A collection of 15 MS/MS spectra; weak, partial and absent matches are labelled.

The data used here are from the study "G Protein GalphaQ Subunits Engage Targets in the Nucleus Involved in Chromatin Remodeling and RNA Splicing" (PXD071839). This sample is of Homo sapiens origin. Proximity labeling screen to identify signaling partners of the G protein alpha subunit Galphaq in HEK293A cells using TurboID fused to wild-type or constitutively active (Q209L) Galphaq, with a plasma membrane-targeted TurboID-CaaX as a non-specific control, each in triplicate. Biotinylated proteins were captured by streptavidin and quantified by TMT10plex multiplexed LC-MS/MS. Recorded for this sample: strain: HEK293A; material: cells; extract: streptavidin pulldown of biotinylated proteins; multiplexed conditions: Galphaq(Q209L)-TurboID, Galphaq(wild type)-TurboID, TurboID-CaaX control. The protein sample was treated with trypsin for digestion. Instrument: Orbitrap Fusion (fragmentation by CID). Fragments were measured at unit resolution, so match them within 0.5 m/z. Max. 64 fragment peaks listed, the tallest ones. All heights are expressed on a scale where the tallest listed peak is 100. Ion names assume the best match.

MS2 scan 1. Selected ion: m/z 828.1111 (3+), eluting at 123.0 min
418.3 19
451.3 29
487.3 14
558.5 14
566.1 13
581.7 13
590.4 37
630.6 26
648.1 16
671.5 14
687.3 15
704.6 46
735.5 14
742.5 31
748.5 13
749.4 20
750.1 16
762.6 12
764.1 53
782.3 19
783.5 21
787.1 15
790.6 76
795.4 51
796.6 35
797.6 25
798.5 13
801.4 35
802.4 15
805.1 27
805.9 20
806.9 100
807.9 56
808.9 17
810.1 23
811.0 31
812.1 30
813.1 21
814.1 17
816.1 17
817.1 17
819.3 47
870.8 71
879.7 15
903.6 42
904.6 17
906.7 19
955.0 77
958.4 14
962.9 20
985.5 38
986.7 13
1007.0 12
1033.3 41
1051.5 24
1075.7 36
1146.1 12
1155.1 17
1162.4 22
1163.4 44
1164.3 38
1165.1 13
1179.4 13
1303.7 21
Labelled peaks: b1 (418.3); y4 (487.3); y10²⁺ (590.4); b3 (630.6); y11²⁺ (648.1); y6 (671.5); y12²⁺ (704.6); y7 (742.5); b11²⁺ (749.4); y14²⁺ (790.6); b12²⁺ (806.9); b13²⁺ (870.8); b6 (903.6); b6 13C (904.6); b14²⁺ (906.7); b15²⁺ (962.9); y9 (985.5); y9 13C (986.7); y19²⁺ (1033.3); b8 (1075.7); b10 (1303.7)
Possible identities:
#1 [+304.2071]-IVITGDGDIDH[+57.0215]DQALAQAIR | 90%

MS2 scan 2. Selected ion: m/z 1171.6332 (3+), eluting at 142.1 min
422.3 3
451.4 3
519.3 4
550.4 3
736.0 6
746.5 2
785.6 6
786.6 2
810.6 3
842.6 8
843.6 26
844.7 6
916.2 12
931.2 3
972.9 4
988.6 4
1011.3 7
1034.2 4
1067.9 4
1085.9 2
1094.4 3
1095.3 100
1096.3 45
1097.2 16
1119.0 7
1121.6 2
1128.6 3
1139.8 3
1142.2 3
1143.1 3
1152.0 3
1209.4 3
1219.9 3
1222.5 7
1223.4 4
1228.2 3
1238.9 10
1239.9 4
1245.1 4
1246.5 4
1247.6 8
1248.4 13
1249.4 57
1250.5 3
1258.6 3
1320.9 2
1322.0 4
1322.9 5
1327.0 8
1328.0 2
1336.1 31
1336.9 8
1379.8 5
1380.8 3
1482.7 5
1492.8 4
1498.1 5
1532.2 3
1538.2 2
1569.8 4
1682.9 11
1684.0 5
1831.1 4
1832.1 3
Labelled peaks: y5²⁺ (422.3); y1 (451.4); b2 (519.3); y2 (550.4); b11²⁺ (736.0); y4 (746.5); b12²⁺ (785.6); y5 (843.6); y5 13C (844.7); y13²⁺ (916.2); b17²⁺ (1067.9); y8 (1219.9); b21²⁺ (1336.1); y9 (1379.8); y9 13C (1380.8); y10 (1492.8); y24²⁺ (1498.1); b12 (1569.8); b13 (1682.9); b13 13C (1684.0); y13 (1831.1); y13 13C (1832.1)
Possible identities:
#1 [+304.2071]-VN[+0.9840]GEVSHVDIDVLPQIIC[+57.0215]C[+57.0215]SEPPVVK[+304.2071] | 85%
#2 other | 15%

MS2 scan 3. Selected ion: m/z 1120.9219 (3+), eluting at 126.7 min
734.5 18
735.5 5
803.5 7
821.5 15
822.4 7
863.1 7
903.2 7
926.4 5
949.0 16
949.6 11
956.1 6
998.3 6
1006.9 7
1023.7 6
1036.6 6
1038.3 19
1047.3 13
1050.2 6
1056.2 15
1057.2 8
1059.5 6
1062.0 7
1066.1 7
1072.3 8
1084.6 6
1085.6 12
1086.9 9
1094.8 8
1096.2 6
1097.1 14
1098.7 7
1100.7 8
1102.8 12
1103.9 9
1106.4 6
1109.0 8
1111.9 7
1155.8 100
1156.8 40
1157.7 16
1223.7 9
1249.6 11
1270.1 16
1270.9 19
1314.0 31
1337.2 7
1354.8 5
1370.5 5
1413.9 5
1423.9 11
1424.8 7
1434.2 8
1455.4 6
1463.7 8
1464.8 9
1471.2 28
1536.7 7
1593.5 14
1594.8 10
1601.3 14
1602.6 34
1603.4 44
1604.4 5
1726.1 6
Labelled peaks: b4 (734.5); b4 13C (735.5); b5-H2O (803.5); b5 (821.5); b5 13C (822.4); y13²⁺ (863.1); y15²⁺ (949.0); y6 (1023.7); y17-H2O²⁺ (1047.3); y17²⁺ (1056.2); y8 (1223.7); b9 (1249.6); y21²⁺ (1270.1); y22²⁺ (1314.0); y23²⁺ (1370.5); y24²⁺ (1413.9); y10 (1423.9); y10 13C (1424.8); b25²⁺ (1455.4); b11 (1463.7); b11 13C (1464.8); y25²⁺ (1471.2)
Possible identities:
#1 [+304.2071]-DNSISPESDVDTASTISLVTGETERK[+304.2071] isolated at M+1 | 99%

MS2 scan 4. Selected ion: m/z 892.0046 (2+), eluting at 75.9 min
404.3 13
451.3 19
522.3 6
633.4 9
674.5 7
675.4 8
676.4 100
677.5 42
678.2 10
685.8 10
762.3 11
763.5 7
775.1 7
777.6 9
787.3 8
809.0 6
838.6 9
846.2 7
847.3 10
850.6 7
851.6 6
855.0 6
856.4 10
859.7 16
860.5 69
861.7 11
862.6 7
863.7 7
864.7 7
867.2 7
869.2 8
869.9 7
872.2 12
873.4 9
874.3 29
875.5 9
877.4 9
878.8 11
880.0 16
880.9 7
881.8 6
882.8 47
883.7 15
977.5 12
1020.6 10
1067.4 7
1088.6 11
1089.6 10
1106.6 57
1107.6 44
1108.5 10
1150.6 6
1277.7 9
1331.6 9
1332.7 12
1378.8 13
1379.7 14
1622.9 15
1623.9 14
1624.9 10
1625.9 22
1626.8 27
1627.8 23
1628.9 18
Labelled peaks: b1 (404.3); y1 (451.3); y2 (522.3); b4 (633.4); y4 (676.4); y4 13C (677.5); b5 (762.3); b5 13C (763.5); precursor-H2O²⁺ (882.8); b7 (977.5); y7 (1020.6); b8-H2O (1088.6); b8 (1106.6); b8 13C (1107.6); y10 (1277.7); b11 (1331.6); y11 (1378.8); y11 13C (1379.7)
Possible identities:
#1 [+304.2071]-VTGAEQSEPGAK[+304.2071] isolated at M+1 | 99%

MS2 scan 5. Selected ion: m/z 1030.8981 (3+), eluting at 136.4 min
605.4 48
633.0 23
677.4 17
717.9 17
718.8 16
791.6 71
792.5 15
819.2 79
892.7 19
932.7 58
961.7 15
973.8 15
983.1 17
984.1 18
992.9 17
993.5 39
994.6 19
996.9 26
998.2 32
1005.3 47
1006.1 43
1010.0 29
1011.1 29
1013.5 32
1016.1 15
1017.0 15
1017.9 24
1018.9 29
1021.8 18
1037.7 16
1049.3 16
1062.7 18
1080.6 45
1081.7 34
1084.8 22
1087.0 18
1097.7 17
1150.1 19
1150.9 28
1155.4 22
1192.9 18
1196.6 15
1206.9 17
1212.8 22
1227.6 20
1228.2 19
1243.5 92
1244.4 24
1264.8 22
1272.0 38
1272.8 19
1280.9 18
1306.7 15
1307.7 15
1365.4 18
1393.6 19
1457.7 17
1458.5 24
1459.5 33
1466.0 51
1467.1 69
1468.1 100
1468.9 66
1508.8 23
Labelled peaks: y3 (605.4); b4 (677.4); y9²⁺ (791.6); y11²⁺ (892.7); y4 (1037.7); y14²⁺ (1049.3); y15²⁺ (1084.8); y16²⁺ (1150.1); y5 (1150.9); b18²⁺ (1243.5); y6 (1264.8); y20²⁺ (1365.4)
Possible identities:
#1 [+304.2071]-GPAFN[+0.9840]MASPESDFGINLK[+304.2071]GPK[+304.2071] | 65%
#2 [+304.2071]-GPAFNMASPESDFGINLK[+304.2071]GPK[+304.2071] isolated at M+1 | 25%

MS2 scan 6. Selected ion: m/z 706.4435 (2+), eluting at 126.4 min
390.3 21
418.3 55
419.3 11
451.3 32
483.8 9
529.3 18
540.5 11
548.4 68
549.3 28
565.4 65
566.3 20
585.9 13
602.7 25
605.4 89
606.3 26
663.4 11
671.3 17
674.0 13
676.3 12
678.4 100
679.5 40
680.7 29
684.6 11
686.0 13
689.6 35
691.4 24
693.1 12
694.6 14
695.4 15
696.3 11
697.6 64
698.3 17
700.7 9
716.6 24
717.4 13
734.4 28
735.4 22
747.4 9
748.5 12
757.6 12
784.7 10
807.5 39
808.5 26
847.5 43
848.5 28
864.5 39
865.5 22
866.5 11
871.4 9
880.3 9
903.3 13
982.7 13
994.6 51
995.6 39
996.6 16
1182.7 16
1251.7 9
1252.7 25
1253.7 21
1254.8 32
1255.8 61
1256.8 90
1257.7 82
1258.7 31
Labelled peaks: a1 (390.3); b1 (418.3); b1 13C (419.3); y1 (451.3); y2 (548.4); y2 13C (549.3); b2 (565.4); b2 13C (566.3); y3 (605.4); y3 13C (606.3); b3 (678.4); b3 13C (679.5); precursor-H2O²⁺ (697.6); y4 (734.4); b4 (807.5); b4 13C (808.5); y5 (847.5); y5 13C (848.5); b5 (864.5); b5 13C (865.5); y6 (994.6); y6 13C (995.6)
Possible identities:
#1 [+304.2071]-LFLQ[+0.9840]GPK[+304.2071] | 99%

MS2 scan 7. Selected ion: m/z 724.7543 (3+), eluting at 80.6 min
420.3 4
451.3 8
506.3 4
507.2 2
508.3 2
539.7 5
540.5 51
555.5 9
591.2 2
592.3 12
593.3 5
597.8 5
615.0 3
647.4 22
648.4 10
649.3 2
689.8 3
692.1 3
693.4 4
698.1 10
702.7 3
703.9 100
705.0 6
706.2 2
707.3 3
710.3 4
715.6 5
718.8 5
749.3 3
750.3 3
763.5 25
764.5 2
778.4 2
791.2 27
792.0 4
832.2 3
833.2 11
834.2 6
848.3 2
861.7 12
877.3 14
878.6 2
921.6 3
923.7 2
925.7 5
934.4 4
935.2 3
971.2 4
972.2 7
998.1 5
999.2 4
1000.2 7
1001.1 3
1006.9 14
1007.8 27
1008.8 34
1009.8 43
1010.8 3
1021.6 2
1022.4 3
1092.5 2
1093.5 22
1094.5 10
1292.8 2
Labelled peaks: b1 (420.3); y1 (451.3); y4²⁺ (540.5); b3 (592.3); b3 13C (593.3); y5²⁺ (597.8); y3 (647.4); y7²⁺ (698.1); b9²⁺ (763.5); b5 (778.4); y9²⁺ (791.2); b11²⁺ (861.7); y11²⁺ or b6 (877.3); b8 (1093.5); b8 13C (1094.5)
Possible identities:
#1 [+304.2071]-DGN[+0.9840]GEVTDK[+304.2071]PVK[+304.2071] | 98%

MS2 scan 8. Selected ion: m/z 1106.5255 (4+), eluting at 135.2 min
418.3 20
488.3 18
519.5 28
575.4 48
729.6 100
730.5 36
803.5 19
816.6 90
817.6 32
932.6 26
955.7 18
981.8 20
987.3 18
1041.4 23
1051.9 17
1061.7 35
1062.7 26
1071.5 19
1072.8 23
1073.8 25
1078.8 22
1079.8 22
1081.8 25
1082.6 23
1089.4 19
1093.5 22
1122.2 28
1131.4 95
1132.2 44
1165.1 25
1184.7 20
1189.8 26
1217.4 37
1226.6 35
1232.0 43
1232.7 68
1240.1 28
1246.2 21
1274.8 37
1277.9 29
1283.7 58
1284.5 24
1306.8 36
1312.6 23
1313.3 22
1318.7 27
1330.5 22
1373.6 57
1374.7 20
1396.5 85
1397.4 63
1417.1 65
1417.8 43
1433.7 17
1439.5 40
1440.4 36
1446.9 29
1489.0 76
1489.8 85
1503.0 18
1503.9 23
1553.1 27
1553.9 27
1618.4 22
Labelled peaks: b1 (418.3); y4 (488.3); b2 (519.5); y5 (575.4); b4 (729.6); b4 13C (730.5); y7 (803.5); y8 (932.6); b6 (955.7); y16²⁺ (981.8); y9 (1061.7); y9 13C (1062.7); y18-H2O²⁺ (1073.8); y18²⁺ (1082.6); y19-H2O²⁺ (1122.2); y19²⁺ (1131.4); b8 (1184.7); y10 (1189.8); y21²⁺ (1217.4); y32³⁺ (1232.0); y22²⁺ (1274.8); y11 (1318.7); y24²⁺ (1396.5); b23²⁺ (1439.5); y12 (1446.9); b24²⁺ (1489.0); y26²⁺ (1503.0); b25²⁺ (1553.1)
Possible identities:
#1 [+304.2071]-LTPLPEDNSM[+15.9949]NVDQDGDPSDRMEVQEQEEDISSLIR isolated at M+1 | 40%
#2 [+304.2071]-LTPLPEDNSM[+15.9949]NVDQ[+0.9840]DGDPSDRMEVQEQEEDISSLIR | 20%
#3 [+304.2071]-LTPLPEDNSM[+15.9949]N[+0.9840]VDQDGDPSDRMEVQEQEEDISSLIR | 15%
#4 [+304.2071]-LTPLPEDN[+0.9840]SM[+15.9949]NVDQDGDPSDRMEVQEQEEDISSLIR | 5%
#5 other | 20%

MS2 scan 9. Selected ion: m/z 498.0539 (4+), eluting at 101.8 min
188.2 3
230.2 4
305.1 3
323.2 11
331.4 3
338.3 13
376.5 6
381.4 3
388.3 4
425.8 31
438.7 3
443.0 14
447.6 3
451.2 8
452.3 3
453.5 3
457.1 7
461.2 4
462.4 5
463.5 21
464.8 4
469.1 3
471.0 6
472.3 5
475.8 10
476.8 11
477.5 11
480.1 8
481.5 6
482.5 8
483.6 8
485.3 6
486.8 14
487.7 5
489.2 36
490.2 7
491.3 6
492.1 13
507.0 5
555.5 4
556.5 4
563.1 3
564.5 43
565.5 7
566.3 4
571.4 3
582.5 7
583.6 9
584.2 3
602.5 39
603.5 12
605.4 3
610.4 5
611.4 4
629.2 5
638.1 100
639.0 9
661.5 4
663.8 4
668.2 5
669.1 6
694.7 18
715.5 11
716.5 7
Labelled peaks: y6³⁺ (338.3); y8³⁺ (425.8); y9³⁺ (463.5); b6²⁺ or b2 (489.2); y7²⁺ (564.5); b3 (602.5); b3 13C (603.5); y8²⁺ (638.1); y9²⁺ (694.7); b4 (715.5)
Possible identities:
#1 [+304.2071]-AILIFN[+0.9840]NHGK[+304.2071]PR | 50%
#2 [+304.2071]-AILIFNN[+0.9840]HGK[+304.2071]PR | 25%
#3 other | 25%

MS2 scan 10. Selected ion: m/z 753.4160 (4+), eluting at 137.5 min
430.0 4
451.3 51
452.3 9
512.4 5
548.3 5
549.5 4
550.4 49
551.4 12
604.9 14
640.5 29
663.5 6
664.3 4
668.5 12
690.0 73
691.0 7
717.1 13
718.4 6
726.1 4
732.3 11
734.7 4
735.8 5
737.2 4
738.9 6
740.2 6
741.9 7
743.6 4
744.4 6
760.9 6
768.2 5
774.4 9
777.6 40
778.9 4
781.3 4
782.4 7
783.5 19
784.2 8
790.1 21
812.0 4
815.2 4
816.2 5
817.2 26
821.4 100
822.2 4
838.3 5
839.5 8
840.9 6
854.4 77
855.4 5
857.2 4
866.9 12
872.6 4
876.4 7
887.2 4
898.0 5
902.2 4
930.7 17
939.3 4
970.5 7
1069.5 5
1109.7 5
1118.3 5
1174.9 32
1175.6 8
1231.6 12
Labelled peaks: y1 (451.3); y1 13C (452.3); y2 (550.4); y2 13C (551.4); b9²⁺ (604.9); b10²⁺ (640.5); y3 (663.5); y8²⁺ (668.5); b11²⁺ (690.0); y9²⁺ (717.1); b13²⁺ (790.1); y11²⁺ (817.2); y12²⁺ (866.9); b6 (876.4); y13²⁺ (902.2); y14²⁺ (930.7); b19²⁺ (1174.9)
Possible identities:
#1 [+304.2071]-LDNASAFQGAVISPH[+57.0215]YDSLLVK[+304.2071] | 60%
#2 [+304.2071]-LDNASAFQGAVISPHYD[+57.0215]SLLVK[+304.2071] | 10%
#3 other | 30%

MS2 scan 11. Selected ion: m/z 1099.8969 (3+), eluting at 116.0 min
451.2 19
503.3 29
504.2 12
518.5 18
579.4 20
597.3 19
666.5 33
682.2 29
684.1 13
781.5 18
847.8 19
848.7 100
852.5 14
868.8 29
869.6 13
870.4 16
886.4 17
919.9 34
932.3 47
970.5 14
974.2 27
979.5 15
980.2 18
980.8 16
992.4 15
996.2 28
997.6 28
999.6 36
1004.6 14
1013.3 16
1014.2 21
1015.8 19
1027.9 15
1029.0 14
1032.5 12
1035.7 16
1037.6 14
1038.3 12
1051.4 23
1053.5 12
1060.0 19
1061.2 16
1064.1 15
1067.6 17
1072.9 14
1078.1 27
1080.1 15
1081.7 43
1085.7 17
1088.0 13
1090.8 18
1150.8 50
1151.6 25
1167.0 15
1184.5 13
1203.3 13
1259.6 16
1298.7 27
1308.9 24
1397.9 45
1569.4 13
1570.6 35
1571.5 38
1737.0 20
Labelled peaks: y1 (451.2); y6²⁺ (518.5); y9²⁺ (684.1); b4 (781.5); b5 or y13²⁺ (868.8); b6 (997.6); y6 (1035.7); y16²⁺ (1037.6); y7 (1150.8); y7 13C (1151.6); b19²⁺ (1167.0); b10 (1397.9); y13 (1737.0)
Possible identities:
#1 [+304.2071]-LTYVSEPESSYPTTATDDALEDRK[+304.2071] isolated at M+1 | 90%

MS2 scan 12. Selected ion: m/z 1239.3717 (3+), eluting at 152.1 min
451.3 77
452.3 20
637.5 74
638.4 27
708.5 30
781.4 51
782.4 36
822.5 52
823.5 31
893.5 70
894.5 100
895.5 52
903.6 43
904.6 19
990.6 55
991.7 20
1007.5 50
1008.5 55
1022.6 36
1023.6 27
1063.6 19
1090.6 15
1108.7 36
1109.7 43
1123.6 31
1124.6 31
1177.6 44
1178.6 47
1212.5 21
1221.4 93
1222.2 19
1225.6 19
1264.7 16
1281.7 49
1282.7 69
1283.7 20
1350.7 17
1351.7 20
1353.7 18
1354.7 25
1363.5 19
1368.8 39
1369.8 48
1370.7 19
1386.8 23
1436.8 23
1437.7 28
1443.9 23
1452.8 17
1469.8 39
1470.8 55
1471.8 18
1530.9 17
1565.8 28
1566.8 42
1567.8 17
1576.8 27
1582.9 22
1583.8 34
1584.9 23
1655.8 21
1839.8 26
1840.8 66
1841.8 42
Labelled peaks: y1 (451.3); y1 13C (452.3); b6 (903.6); b6 13C (904.6); b7 (990.6); b7 13C (991.7); y7 (1063.6); y19²⁺ (1108.7); y24-NH3²⁺ or y24-H2O²⁺ (1354.7); y24²⁺ (1363.5); y10 (1386.8); y11 (1443.9); y12 (1530.9); b29²⁺ (1576.8)
Possible identities:
#1 [+304.2071]-DGISLISPPAPFLVDAVTSSGPILAEEAVLK[+304.2071] isolated at M+1 | 90%

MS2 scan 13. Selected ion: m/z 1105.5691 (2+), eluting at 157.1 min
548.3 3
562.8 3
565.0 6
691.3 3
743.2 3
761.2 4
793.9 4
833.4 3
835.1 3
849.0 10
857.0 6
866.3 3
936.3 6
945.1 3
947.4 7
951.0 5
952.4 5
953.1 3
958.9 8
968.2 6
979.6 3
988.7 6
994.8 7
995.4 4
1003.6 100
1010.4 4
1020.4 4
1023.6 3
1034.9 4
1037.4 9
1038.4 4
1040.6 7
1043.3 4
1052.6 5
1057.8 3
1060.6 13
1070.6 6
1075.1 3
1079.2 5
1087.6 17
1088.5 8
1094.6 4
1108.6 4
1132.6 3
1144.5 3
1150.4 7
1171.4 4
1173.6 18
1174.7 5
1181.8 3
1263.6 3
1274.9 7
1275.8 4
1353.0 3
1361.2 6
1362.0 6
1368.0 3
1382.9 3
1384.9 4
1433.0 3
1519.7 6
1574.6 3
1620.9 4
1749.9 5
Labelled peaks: y6 (691.3); b4 (761.2); y9 (936.3); b5 (947.4); b16²⁺ (1003.6); y10-NH3 (1020.4); y10 (1037.4); y10 13C (1038.4); b6 (1060.6); y11 (1150.4); b7 (1173.6); b7 13C (1174.7); y12 (1263.6); b11 (1519.7); b12 (1620.9); b13 (1749.9)
Possible identities:
#1 [+304.2071]-INTQWLLTSGTTEANAW | 99%

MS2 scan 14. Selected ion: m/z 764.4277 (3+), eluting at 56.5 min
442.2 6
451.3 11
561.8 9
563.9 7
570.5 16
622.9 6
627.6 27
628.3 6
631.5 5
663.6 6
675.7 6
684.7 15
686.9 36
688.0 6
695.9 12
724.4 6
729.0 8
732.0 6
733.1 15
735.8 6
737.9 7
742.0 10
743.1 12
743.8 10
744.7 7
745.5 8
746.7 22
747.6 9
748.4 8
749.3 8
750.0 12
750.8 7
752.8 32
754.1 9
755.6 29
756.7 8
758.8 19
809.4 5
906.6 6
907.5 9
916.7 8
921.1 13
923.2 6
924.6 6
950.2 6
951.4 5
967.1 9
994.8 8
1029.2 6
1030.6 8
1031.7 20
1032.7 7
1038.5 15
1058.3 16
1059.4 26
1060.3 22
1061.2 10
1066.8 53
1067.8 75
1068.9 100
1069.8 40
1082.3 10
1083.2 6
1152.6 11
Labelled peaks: y1 or a2 (451.3); y4²⁺ (570.5); y5²⁺ (627.6); y6²⁺ (684.7); b10-H2O²⁺ (695.9); y7²⁺ (742.0); precursor-H2O³⁺ (758.8); b5 (809.4); y10²⁺ or b6-NH3 (907.5); b11²⁺ (921.1); b6 (924.6); y3-NH3 (994.8); b7 (1038.5); b8 (1152.6)
Possible identities:
#1 [+304.2071]-SSTTQN[+0.9840]NNQQK[+304.2071]K[+304.2071] | 65%
#2 [+304.2071]-SSTTQNN[+0.9840]NQQK[+304.2071]K[+304.2071] | 30%

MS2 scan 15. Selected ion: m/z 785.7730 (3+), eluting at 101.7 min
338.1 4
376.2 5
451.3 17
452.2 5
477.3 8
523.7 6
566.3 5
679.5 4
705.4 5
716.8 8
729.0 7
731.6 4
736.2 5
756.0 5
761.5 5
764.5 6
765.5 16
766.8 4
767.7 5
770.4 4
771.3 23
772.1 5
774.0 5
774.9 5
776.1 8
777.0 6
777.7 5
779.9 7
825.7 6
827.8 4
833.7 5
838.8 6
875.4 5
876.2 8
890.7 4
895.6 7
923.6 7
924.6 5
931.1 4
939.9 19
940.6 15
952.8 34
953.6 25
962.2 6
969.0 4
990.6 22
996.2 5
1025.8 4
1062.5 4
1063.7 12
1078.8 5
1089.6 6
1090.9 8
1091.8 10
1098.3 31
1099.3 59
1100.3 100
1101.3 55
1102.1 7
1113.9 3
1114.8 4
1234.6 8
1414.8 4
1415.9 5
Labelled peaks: none made
Possible identities: unassigned